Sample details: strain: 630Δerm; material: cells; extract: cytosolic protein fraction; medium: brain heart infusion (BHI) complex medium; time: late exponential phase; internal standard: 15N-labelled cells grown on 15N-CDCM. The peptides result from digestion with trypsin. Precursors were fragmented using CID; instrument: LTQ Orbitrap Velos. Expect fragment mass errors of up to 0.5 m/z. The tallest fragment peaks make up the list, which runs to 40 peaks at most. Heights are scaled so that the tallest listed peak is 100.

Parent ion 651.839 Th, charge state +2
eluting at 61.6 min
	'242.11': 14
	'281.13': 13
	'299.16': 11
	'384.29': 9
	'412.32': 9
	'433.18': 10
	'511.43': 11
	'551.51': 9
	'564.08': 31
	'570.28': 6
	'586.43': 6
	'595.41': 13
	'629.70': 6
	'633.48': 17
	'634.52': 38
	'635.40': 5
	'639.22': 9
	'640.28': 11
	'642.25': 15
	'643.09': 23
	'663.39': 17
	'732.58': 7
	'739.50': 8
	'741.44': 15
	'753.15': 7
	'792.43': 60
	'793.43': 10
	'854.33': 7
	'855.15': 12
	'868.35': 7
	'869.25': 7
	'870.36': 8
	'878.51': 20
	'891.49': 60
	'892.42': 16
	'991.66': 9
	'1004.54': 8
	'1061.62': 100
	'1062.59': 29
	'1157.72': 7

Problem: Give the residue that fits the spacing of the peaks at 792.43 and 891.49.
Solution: Spacing 99.06 -> valine (V), residue mass 99.07.

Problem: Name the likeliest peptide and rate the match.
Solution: IQGLVEVMEER
Estimated confidence: 99%

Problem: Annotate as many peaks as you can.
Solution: 242.11 [b2], 281.13 [b3-H2O], 299.16 [b3], 384.29 [a4], 412.32 [b4], 433.18 [y3], 511.43 [b5], 564.08 [y4], 586.43 [y10-H2O^2], 595.41 [y10^2], 640.28 [b6], 643.09 [precursor-H2O^2], 663.39 [y5], 739.50 [b7], 792.43 [y6], 793.43 [y6 M+1], 870.36 [b8], 891.49 [y7], 892.42 [y7 M+1], 1004.54 [y8], 1061.62 [y9], 1062.59 [y9 M+1]

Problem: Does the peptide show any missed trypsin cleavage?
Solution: Zero missed sites.